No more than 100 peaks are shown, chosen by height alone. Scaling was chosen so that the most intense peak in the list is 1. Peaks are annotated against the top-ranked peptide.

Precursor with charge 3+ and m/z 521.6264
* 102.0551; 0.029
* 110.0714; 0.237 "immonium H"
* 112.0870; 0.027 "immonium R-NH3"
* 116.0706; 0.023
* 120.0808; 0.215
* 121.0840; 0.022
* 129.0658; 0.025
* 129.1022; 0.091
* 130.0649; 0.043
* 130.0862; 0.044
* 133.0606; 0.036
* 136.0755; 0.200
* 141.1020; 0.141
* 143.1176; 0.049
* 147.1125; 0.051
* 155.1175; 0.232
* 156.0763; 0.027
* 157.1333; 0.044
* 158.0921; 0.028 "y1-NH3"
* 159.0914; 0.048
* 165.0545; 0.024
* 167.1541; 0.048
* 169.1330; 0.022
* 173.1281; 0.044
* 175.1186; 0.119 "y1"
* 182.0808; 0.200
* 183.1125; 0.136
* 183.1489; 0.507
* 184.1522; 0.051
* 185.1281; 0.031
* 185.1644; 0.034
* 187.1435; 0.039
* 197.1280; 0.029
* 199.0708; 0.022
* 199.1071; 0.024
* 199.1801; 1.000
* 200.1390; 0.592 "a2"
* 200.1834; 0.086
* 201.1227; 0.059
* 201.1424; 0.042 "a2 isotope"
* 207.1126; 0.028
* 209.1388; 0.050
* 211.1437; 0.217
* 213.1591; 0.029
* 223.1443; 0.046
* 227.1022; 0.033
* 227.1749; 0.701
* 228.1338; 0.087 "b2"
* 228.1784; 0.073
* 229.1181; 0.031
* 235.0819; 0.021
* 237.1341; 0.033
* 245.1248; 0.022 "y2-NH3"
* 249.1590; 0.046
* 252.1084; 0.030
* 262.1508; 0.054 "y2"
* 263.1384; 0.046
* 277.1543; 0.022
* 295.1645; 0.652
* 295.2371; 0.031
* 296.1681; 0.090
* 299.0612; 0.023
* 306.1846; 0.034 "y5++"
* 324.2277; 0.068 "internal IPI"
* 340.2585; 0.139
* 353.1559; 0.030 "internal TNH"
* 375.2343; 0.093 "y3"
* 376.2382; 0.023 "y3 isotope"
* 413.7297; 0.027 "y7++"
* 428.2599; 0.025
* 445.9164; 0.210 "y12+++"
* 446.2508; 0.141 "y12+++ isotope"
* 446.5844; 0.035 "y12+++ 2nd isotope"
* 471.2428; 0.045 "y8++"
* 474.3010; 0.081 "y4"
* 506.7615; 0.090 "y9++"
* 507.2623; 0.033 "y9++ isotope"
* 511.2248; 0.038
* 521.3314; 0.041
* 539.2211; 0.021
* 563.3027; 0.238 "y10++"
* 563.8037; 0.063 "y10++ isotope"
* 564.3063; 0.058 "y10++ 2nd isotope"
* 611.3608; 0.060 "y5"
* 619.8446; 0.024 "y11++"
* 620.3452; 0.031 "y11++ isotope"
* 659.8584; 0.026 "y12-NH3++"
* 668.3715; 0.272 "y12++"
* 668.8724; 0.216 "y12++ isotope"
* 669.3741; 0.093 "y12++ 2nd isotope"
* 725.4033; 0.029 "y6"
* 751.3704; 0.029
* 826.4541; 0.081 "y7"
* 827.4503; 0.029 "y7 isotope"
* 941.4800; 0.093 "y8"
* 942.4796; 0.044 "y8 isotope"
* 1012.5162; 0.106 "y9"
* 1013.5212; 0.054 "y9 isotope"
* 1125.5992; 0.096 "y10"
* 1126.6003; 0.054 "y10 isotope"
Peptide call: NIPILADTNHVISR (99%)
Modifications: none
Chemical formula: C68H115N21O21
Monoisotopic mass: 1561.8576 Da
Precursor mass error: -0.2 ppm
Backbone bonds with an ion: 12 of 13
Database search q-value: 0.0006
Neutral mass: 1561.857 Da
Termini: one end was not made by the enzyme

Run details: The sample comes from Brugia malayi. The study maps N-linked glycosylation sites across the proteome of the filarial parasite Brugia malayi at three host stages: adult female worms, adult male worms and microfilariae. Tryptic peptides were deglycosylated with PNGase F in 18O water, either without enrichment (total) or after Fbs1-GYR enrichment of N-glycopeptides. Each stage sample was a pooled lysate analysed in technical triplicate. Sample details: material: microfilariae; time: microfilariae; treatment: PNGase F deglycosylation in 18O water; extract: total tryptic peptides (no enrichment). Digestion protease: trypsin. Peptides were fragmented with HCD and the spectra were recorded on Q Exactive.